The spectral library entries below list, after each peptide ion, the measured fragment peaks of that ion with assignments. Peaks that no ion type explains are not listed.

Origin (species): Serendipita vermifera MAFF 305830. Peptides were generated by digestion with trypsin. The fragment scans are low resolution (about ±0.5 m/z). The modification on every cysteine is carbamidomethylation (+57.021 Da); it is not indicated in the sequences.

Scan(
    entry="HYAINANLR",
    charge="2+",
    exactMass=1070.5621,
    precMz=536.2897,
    peaks=[(273.3, 16, "a2"), (301.3, 58, "b2"), (354.2, 12, "b3-H2O"), (355.4, 2, "b3-H2O isotope"), (456.4, 3, "y4-NH3"), (473.3, 6, "y4"), (485.4, 6, "b4"), (486.2, 1, "b4 isotope"), (527.3, 57, "precursor-H2O++"), (571.4, 2, "a5"), (587.4, 13, "y5"), (700.5, 20, "y6"), (701.5, 7, "y6 isotope"), (771.4, 100, "y7"), (772.4, 43, "y7 isotope"), (934.6, 33, "y8"), (935.6, 14, "y8 isotope")]
)
ID confidence: 98%